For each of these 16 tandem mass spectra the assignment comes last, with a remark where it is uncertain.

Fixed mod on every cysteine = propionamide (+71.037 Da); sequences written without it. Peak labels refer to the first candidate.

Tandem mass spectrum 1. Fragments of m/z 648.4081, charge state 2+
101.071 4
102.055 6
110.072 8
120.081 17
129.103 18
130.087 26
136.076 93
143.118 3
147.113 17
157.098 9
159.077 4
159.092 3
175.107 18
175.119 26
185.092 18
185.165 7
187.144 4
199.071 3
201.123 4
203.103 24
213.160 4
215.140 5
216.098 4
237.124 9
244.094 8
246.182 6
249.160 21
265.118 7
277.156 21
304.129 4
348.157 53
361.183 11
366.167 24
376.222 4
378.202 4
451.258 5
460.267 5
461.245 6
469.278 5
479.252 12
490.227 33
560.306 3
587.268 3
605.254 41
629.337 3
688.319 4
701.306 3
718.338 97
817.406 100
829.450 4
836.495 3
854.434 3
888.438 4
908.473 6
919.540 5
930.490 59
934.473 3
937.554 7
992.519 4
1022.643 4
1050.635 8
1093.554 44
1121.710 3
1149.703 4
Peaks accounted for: y1 147.113 | y2 246.182 | b7 836.495 | b8 937.554 | b8²⁺ 469.278 | b9 1050.635 | b10 1149.703 | y1-H2O 129.103 | y1-NH3 130.087 | b8-H2O 919.540 | a9 1022.643 | a10 1121.710 | imm Q 101.071 | imm E 102.055
Sequence: VQREPLLTLVK
Confidence: highly likely, 90%
Molecular formula: C59H106N16O16
Precursor error: +3.4 ppm
Matched intensity: 12%
Organism: Homo sapiens
Measured neutral mass: 1294.802 Da

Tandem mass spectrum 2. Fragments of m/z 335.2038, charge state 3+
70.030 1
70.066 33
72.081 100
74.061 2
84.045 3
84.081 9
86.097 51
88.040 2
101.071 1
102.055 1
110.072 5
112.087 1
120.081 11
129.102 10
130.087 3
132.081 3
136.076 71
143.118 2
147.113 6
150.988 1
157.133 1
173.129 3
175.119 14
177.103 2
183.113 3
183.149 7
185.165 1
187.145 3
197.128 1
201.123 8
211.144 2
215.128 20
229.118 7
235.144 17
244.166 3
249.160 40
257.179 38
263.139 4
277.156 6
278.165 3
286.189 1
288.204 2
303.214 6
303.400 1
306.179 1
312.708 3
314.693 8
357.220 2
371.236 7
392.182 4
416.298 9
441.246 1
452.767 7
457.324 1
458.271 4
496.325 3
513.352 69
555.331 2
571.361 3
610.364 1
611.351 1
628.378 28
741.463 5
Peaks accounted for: y1 175.119 | y2 303.214 | y3 416.298 | y4 513.352 | y4²⁺ 257.179 | y5 628.378 | y5²⁺ 314.693 | y6 741.463 | y6²⁺ 371.236 | y7²⁺ 452.767 | b2 263.139 | y2-NH3 286.189 | y4-NH3 496.325 | y5-H2O 610.364 | y5-NH3 611.351 | y5-NH3²⁺ 306.179 | a2 235.144 | internal PL-CO 183.149 | internal ID-CO 201.123 | internal PL 211.144 | internal ID 229.118 | internal YI-CO 249.160 | internal YI 277.156 | internal YID 392.182 | imm P 70.066 | imm V 72.081 | imm K-NH3 84.081 | imm L/I 86.097 | imm D 88.040 | imm R-NH3 112.087 | imm Y 136.076
Sequence: VYIDPLKR
Confidence: almost certain, 99%
Molecular formula: C47H78N12O12
Precursor error: +3.3 ppm
Matched intensity: 84%
Organism: Homo sapiens
Measured neutral mass: 1002.590 Da

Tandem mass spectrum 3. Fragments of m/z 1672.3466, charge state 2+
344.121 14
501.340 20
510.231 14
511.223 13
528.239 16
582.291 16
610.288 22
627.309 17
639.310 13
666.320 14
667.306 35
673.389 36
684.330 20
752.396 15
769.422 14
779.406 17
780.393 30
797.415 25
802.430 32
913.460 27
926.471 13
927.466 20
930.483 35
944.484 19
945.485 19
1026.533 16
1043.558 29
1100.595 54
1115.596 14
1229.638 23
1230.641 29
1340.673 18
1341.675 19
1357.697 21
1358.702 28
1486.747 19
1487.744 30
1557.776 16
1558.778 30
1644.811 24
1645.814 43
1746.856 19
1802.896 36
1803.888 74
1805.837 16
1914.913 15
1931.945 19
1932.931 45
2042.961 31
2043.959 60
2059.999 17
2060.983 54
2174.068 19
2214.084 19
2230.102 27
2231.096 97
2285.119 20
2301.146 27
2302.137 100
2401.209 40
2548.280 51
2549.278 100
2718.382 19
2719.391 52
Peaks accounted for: y4 501.340 | y6 673.389 | y7 802.430 | y8 930.483 | y10 1100.595 | y11 1229.638 | y12 1357.697 | y13 1486.747 | y14 1557.776 | y15 1644.811 | y17 1802.896 | y19 2059.999 | y21 2230.102 | y22 2301.146 | b6 528.239 | b7 627.309 | b8 684.330 | b9 797.415 | b10 944.484 | b11 1043.558 | y8-NH3 913.460 | y12-NH3 1340.673 | y18-NH3 1914.913 | y19-NH3 2042.961 | b6-H2O 510.231 | b6-NH3 511.223 | b7-NH3 610.288 | b8-H2O 666.320 | b8-NH3 667.306 | b9-H2O 779.406 | b9-NH3 780.393 | b10-H2O 926.471 | b10-NH3 927.466 | b11-NH3 1026.533 | a9 769.422 | internal GGND 344.121 | b10 isotope 945.485 | y11 isotope 1230.641 | y12-NH3 isotope 1341.675 | y12 isotope 1358.702 | y13 isotope 1487.744 | y14 isotope 1558.778 | y15 isotope 1645.814 | y17 isotope 1803.888 | y19-NH3 isotope 2043.959
Sequence: LAGGNDVGIFVAGIQEGTSAEQEGLQEGDQILK
Confidence: almost certain, 99%
Molecular formula: C143H231N39O53
Precursor error: +6.2 ppm
Matched intensity: 61%
Organism: Homo sapiens
Measured neutral mass: 3342.679 Da

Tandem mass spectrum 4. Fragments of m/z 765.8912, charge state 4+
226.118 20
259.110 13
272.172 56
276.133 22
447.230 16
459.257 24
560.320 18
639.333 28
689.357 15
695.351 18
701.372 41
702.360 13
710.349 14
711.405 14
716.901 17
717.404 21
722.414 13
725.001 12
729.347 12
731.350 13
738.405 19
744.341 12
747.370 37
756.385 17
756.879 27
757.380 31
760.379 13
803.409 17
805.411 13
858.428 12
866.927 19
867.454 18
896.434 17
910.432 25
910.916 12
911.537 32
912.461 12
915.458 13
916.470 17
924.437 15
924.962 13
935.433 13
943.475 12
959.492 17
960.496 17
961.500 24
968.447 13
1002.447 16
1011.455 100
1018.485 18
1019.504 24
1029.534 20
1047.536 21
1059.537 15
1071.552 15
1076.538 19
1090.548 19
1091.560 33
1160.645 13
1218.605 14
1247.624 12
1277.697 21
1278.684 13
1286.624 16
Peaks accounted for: y2 272.172 | y11²⁺ 639.333 | y13²⁺ 738.405 | y18²⁺ 1029.534 | y16-H2O²⁺ 915.458
Sequence: QNTPQYLASPLDQEVVPCTPSHVGRPR
Confidence: about even, 60%
Measured neutral mass: 3059.536 Da

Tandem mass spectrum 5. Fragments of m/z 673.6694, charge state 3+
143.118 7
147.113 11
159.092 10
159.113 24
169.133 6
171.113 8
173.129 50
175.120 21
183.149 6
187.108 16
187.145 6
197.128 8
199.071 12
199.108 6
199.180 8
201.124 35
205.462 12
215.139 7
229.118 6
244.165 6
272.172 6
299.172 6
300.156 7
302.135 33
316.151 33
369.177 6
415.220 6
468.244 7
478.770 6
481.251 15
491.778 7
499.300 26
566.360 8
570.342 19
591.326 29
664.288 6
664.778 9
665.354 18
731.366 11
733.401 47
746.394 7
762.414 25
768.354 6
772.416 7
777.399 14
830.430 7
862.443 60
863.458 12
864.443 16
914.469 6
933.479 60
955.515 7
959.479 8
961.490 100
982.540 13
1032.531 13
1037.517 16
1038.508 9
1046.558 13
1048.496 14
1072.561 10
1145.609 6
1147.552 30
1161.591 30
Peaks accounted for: y1 175.120 | y5 665.354 | y6 762.414 | y7 863.458 | y8 1037.517 | y17²⁺ 959.479 | b2 201.124 | b3 316.151 | b8-H2O 768.354 | a2 173.129 | internal TPT 300.156 | internal VDS 302.135
Sequence: TVDSQGPTPVCTPTFLER
Confidence: highly likely, 90%
Molecular formula: C87H139N23O30S
Precursor error: +4.2 ppm
Matched intensity: 25%
Organism: Homo sapiens
Measured neutral mass: 2017.986 Da

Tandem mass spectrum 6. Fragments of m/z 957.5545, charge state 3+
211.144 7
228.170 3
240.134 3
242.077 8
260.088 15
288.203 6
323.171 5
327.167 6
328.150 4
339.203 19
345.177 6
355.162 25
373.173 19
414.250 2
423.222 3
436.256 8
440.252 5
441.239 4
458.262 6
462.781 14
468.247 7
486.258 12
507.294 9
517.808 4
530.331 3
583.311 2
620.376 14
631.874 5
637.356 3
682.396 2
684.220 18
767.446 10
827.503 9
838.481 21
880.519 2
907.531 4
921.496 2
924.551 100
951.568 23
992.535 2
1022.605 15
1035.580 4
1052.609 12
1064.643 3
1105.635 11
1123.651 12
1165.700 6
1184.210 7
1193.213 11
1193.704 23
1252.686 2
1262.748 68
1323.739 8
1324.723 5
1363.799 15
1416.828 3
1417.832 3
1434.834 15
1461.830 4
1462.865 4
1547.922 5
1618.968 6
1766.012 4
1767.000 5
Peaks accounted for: y2 288.203 | y4 530.331 | y7 827.503 | y7²⁺ 414.250 | y8 924.551 | y8²⁺ 462.781 | y9 1052.609 | y10 1165.700 | y11 1262.748 | y11²⁺ 631.874 | y12 1363.799 | y12²⁺ 682.396 | y13 1434.834 | y14 1547.922 | y15 1618.968 | y16 1766.012 | y22²⁺ 1193.213 | b3 260.088 | b4 373.173 | b5 486.258 | b6 583.311 | b9 921.496 | b10 992.535 | b11 1105.635 | b12 1252.686 | b13 1323.739 | y8-NH3 907.531 | y9-NH3 1035.580 | y9-H2O²⁺ 517.808 | y13-H2O 1416.828 | y13-NH3 1417.832 | y22-H2O²⁺ 1184.210 | b3-H2O 242.077 | b4-H2O 355.162 | b5-H2O 468.247 | a4 345.177 | a5 458.262 | internal LP 211.144 | internal PPQ 323.171 | internal PQL 339.203 | internal LPPQ 436.256 | internal TPLQ 440.252 | internal PPQLA 507.294 | internal PPQLAL 620.376 | internal PPSILE 637.356 | y22²⁺ isotope 1193.704
Sequence: DGSILPPQLALFAIATPLQPPSILEIR
Confidence: almost certain, 99%
Molecular formula: C134H220N32O37
Precursor error: +3.5 ppm
Matched intensity: 79%
Organism: Homo sapiens
Measured neutral mass: 2869.642 Da

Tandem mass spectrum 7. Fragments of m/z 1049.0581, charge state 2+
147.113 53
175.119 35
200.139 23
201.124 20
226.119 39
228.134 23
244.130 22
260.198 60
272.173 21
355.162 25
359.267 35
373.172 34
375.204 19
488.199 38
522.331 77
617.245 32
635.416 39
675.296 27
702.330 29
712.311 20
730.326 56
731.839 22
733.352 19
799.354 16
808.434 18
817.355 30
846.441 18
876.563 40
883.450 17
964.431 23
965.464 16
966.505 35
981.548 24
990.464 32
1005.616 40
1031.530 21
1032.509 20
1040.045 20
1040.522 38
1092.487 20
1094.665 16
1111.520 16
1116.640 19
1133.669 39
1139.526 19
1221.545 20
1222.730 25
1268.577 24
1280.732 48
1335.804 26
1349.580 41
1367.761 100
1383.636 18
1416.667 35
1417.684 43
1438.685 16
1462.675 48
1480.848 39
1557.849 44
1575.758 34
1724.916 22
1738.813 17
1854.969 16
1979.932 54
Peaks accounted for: y1 147.113 | y2 260.198 | y3 359.267 | y4 522.331 | y5 635.416 | y8 876.563 | y9 1005.616 | y10 1133.669 | y11 1280.732 | y12 1367.761 | y13 1480.848 | y15 1724.916 | b2 244.130 | b3 373.172 | b4 488.199 | b5 617.245 | b6 730.326 | b7 817.355 | b8 964.431 | b9 1092.487 | b10 1221.545 | b12 1349.580 | b12²⁺ 675.296 | b13 1462.675 | b13²⁺ 731.839 | b14 1575.758 | b15 1738.813 | y10-NH3 1116.640 | b2-H2O 226.119 | b3-H2O 355.162 | b6-H2O 712.311 | b7-H2O 799.354 | a6 702.330 | p-H2O²⁺ 1040.045 | p-NH3²⁺ 1040.522 | internal LS 201.124
Sequence: DKEDELSFQEGAIIYVIK
Confidence: highly likely, 90%
Molecular formula: C95H149N21O32
Precursor error: +16.2 ppm
Matched intensity: 65%
Organism: Homo sapiens
Measured neutral mass: 2096.102 Da

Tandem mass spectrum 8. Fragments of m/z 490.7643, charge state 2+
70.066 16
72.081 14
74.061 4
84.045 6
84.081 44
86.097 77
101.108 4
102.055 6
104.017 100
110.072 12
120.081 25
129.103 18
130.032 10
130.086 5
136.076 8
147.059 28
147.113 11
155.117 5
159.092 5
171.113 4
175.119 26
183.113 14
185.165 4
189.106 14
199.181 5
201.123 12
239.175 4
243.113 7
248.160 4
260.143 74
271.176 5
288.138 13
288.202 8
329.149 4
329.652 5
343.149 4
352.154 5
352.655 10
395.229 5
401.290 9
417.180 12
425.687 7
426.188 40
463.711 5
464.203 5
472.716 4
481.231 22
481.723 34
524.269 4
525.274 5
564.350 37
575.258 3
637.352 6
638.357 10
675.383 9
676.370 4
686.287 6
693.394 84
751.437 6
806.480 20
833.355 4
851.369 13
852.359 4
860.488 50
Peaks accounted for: y1 175.119 | y2 288.202 | y3 401.290 | y4 564.350 | y5 693.394 | y6 806.480 | b2 288.138 | b3 417.180 | y2-NH3 271.176 | y5-H2O 675.383 | y5-NH3 676.370 | y6-NH3²⁺ 395.229 | a1 147.059 | a2 260.143 | imm E-H2O 84.045 | imm L/I 86.097 | imm E 102.055 | imm Y 136.076
Sequence: CLEYLLR
Confidence: almost certain, 99%
Molecular formula: C44H73N11O12S
Precursor error: -2.1 ppm
Matched intensity: 42%
Organism: Homo sapiens
Measured neutral mass: 979.514 Da

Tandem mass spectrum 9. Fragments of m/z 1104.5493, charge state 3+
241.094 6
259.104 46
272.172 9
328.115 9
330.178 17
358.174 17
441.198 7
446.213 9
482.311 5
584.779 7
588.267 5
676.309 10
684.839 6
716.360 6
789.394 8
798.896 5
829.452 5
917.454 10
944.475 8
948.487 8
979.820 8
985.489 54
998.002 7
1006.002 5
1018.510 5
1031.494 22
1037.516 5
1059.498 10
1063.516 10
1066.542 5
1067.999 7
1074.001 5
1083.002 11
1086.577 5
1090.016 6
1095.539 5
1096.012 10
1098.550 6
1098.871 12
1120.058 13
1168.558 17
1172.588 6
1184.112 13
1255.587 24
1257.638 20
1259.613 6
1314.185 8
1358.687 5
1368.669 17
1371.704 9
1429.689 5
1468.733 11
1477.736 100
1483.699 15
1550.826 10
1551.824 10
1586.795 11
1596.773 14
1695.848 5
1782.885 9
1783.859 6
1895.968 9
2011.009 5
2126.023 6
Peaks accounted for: y2 272.172 | y5 676.309 | y6 789.394 | y7 917.454 | y8 1031.494 | y9 1168.558 | y9²⁺ 584.779 | y10 1255.587 | y11 1368.669 | y11²⁺ 684.839 | y12 1483.699 | y13 1596.773 | y13²⁺ 798.896 | y14 1695.848 | y15 1782.885 | y16 1895.968 | y16²⁺ 948.487 | y17 2011.009 | y17²⁺ 1006.002 | y18 2126.023 | y18²⁺ 1063.516 | y19²⁺ 1120.058 | y20²⁺ 1184.112 | y21²⁺ 1257.638 | y22²⁺ 1314.185 | y23²⁺ 1371.704 | y25²⁺ 1477.736 | y26³⁺ 1018.510 | y27³⁺ 1037.516 | b3 259.104 | b4 358.174 | y25-H2O²⁺ 1468.733 | b3-H2O 241.094 | a4 330.178 | p-H2O³⁺ 1098.550 | p-NH3³⁺ 1098.871 | internal PDD 328.115 | internal PDDI 441.198 | internal PDDIF 588.267 | internal PDDIFK 716.360
Sequence: NSGVPDDIFKLDDLSVLDLSHNQLTECPR
Confidence: almost certain, 99%
Molecular formula: C142H227N39O50S
Precursor error: +3.7 ppm
Matched intensity: 71%
Organism: Homo sapiens
Measured neutral mass: 3310.626 Da

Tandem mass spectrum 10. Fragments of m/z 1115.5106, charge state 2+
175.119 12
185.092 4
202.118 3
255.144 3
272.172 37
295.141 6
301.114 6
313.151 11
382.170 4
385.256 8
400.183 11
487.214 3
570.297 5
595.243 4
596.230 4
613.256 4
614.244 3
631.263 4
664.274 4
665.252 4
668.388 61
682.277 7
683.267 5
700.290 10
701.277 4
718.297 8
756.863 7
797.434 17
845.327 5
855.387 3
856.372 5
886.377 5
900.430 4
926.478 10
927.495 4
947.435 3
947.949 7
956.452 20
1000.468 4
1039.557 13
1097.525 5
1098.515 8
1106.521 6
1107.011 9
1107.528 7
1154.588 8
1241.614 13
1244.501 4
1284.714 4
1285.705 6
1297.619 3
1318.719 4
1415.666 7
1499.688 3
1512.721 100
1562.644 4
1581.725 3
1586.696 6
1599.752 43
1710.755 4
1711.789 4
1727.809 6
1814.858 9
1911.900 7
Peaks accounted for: y1 175.119 | y2 272.172 | y3 385.256 | y5 668.388 | y6 797.434 | y7 926.478 | y8 1039.557 | y9 1154.588 | y10 1241.614 | y11 1415.666 | y12 1512.721 | y12²⁺ 756.863 | y13 1599.752 | y14 1727.809 | y15 1814.858 | y16 1911.900 | y16²⁺ 956.452 | b7 631.263 | b8 718.297 | b15 1562.644 | y2-NH3 255.144 | y13-H2O 1581.725 | y16-H2O²⁺ 947.435 | y16-NH3²⁺ 947.949 | b4-H2O 301.114 | b7-H2O 613.256 | b7-NH3 614.244 | b8-H2O 700.290 | b8-NH3 701.277 | internal SP 185.092 | internal PSQ-H2O 295.141 | internal PSQ 313.151 | internal SPSQ 400.183
Sequence: SGSSPSQSPCSDLEEPWLPR
Confidence: almost certain, 99%
Molecular formula: C94H144N26O35S
Precursor error: +2.6 ppm
Matched intensity: 76%
Organism: Homo sapiens
Measured neutral mass: 2229.007 Da

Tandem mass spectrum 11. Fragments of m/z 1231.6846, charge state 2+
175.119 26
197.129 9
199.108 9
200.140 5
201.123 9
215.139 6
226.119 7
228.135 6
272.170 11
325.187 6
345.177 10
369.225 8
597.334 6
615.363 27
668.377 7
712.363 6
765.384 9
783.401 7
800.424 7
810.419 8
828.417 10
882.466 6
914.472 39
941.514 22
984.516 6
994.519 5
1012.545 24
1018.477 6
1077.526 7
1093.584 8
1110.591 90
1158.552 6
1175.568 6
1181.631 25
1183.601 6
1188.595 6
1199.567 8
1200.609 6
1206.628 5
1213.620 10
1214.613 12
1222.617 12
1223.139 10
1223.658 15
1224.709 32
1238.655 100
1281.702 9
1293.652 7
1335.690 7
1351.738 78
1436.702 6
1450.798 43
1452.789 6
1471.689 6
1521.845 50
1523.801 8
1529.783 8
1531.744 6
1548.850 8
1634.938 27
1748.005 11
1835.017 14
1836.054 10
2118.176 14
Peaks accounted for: y1 175.119 | y5 615.363 | y8 914.472 | y10 1110.591 | y11 1181.631 | y12 1238.655 | y13 1351.738 | y14 1450.798 | y15 1521.845 | y16 1634.938 | y17 1748.005 | y18 1835.017 | y20 2118.176 | b3 345.177 | b7 828.417 | b8 941.514 | b9 1012.545 | b11 1224.709 | b12 1281.702 | y6-H2O 712.363 | b7-H2O 810.419 | b9-H2O 994.519 | b13-NH3²⁺ 668.377 | p-NH3²⁺ 1223.139 | internal PV 197.129 | internal SL 201.123 | internal GAP 226.119 | internal GAPV 325.187
Sequence: KTDPWSLLAVLGAPVPSDLQAQR
Confidence: almost certain, 99%
Molecular formula: C111H180N30O33
Precursor error: +8.8 ppm
Matched intensity: 73%
Organism: Homo sapiens
Measured neutral mass: 2461.355 Da

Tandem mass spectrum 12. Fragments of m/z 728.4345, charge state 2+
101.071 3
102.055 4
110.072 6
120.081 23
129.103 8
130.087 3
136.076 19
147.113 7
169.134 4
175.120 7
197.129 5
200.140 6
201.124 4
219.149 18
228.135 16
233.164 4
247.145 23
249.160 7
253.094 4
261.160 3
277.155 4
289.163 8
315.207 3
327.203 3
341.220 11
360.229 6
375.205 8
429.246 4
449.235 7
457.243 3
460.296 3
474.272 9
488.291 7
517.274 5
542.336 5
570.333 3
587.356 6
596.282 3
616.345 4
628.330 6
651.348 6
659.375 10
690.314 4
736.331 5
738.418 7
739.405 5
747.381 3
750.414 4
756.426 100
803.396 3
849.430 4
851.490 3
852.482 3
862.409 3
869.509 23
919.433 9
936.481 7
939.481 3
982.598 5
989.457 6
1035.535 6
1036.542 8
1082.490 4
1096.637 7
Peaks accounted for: y1 147.113 | y4 449.235 | y6 659.375 | y7 756.426 | y8 869.509 | y9 982.598 | y10 1096.637 | b2 247.145 | b3 360.229 | b4 474.272 | b5 587.356 | y1-H2O 129.103 | y1-NH3 130.087 | y7-H2O 738.418 | y7-NH3 739.405 | y8-NH3 852.482 | b4-NH3 457.243 | b5-NH3 570.333 | a2 219.149 | internal LN-CO 200.140 | internal LN 228.135 | internal FL-CO 233.164 | internal FL 261.160 | internal LNI 341.220 | internal FLN 375.205 | internal FLNI 488.291 | imm F 120.081
Sequence: VFLNILPPLTNSK
Confidence: almost certain, 99%
Molecular formula: C69H114N16O18
Precursor error: +3.3 ppm
Matched intensity: 64%
Organism: Homo sapiens
Measured neutral mass: 1454.854 Da

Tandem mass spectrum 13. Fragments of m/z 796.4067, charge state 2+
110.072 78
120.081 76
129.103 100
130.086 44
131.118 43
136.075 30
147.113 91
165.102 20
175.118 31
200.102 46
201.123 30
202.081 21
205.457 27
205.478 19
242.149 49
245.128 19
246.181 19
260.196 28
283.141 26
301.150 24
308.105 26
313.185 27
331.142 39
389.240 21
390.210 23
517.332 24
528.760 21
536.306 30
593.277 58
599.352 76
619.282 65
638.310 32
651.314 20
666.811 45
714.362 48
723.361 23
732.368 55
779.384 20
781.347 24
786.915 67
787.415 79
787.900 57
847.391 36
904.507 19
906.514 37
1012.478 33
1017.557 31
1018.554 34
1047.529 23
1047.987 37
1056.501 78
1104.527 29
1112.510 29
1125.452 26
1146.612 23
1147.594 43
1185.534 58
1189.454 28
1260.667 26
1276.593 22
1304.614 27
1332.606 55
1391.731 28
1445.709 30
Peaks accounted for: y1 147.113 | y2 260.196 | y4 536.306 | b7 714.362 | b10 1056.501 | b10²⁺ 528.760 | b11 1185.534 | b11²⁺ 593.277 | b12 1332.606 | b12²⁺ 666.811 | b13 1445.709 | b13²⁺ 723.361 | y1-H2O 129.103 | y1-NH3 130.086 | a12 1304.614 | p-H2O²⁺ 787.415 | p-NH3²⁺ 787.900 | imm F 120.081
Sequence: RKGGEADNLDEFLK
Confidence: highly likely, 90%
Molecular formula: C68H110N20O24
Precursor error: -0.8 ppm
Matched intensity: 39%
Organism: Homo sapiens
Measured neutral mass: 1590.799 Da

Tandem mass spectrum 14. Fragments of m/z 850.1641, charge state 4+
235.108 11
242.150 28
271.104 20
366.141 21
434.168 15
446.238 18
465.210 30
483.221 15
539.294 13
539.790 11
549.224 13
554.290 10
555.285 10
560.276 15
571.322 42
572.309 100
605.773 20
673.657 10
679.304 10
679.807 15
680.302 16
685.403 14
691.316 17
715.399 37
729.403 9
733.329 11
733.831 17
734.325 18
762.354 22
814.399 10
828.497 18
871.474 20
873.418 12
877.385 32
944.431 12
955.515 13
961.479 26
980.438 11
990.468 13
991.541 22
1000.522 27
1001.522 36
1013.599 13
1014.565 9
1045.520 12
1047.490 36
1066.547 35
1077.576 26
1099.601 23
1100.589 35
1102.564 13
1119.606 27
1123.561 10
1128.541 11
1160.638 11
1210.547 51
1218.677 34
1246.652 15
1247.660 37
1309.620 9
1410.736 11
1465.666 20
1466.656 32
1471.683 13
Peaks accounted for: y4 446.238 | y5 560.276 | y6 691.316 | y7 762.354 | y8 877.385 | y9 990.468 | y10 1047.490 | y11 1210.547 | y11²⁺ 605.773 | y12 1309.620 | b2 242.150 | b8 944.431 | b10 1128.541
Sequence: LQEESDLELAKETFGVNNAVYGIDAMNPSSR
Confidence: highly likely, 90%
Molecular formula: C145H229N39O53S
Precursor error: +3.8 ppm
Matched intensity: 21%
Organism: Homo sapiens
Measured neutral mass: 3396.627 Da

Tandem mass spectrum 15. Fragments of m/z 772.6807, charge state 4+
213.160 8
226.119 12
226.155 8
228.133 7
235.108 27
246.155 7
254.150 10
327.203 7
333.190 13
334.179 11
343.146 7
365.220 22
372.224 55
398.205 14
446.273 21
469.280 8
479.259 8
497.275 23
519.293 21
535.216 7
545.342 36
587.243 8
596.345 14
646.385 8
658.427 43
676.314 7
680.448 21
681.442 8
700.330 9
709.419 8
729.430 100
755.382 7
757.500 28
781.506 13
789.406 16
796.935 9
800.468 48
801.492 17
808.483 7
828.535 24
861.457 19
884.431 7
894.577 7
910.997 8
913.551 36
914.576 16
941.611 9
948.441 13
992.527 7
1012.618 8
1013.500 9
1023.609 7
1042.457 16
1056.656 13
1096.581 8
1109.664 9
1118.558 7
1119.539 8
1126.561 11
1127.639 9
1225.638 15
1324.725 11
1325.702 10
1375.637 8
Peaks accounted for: y3 372.224 | y4 519.293 | y6 729.430 | y6²⁺ 365.220 | y7 800.468 | y8 913.551 | y9 1012.618 | y10 1109.664 | b5 398.205 | b6 497.275 | b7 596.345 | b8 709.419 | b9 808.483 | b15²⁺ 796.935 | b16²⁺ 861.457 | b17²⁺ 910.997 | b6-H2O 479.259 | a6 469.280 | internal VL 213.160 | internal PQ 226.119 | internal VQ 228.133 | internal GPV 254.150
Sequence: SGGPVVVLVQLEREEEVTGPVIAPLFPQK
Confidence: almost certain, 99%
Molecular formula: C141H231N35O42
Precursor error: -2.6 ppm
Matched intensity: 45%
Organism: Homo sapiens
Measured neutral mass: 3086.694 Da

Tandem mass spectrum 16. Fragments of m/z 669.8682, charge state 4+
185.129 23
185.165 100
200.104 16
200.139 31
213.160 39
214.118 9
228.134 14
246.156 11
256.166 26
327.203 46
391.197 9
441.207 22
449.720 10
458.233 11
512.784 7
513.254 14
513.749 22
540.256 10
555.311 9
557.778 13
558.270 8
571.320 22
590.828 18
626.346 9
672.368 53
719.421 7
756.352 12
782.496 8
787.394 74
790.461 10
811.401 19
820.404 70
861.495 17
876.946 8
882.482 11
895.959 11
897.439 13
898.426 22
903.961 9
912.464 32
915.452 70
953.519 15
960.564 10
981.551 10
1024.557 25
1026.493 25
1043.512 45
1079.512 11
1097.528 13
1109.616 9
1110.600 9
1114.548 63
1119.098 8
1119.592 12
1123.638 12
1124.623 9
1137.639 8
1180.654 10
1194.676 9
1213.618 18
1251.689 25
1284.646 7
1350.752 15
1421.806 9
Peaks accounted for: y2 246.156 | y10 1043.512 | y12 1213.618 | y13 1284.646 | b11 1109.616 | b11²⁺ 555.311 | b12 1180.654 | b12²⁺ 590.828 | b26²⁺ 1251.689 | y10-NH3 1026.493 | y10-H2O²⁺ 513.254 | y10-NH3²⁺ 513.749
Sequence: (ac)-M(ox)GPGARLAALLAVLALGTGDPERAAAR
Confidence: highly likely, 90%
Molecular formula: C115H198N36O35S
Precursor error: -3.9 ppm
Matched intensity: 16%
Organism: Homo sapiens
Measured neutral mass: 2675.444 Da

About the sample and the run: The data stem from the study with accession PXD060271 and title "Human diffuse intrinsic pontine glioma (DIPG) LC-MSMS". Species: Homo sapiens. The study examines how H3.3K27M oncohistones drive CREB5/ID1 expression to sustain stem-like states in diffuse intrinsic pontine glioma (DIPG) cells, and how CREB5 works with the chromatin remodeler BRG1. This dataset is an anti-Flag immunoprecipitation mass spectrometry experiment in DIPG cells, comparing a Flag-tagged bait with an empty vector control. Proteins were proteolysed with trypsin. Instrument: Q Exactive HF (fragmentation by HCD).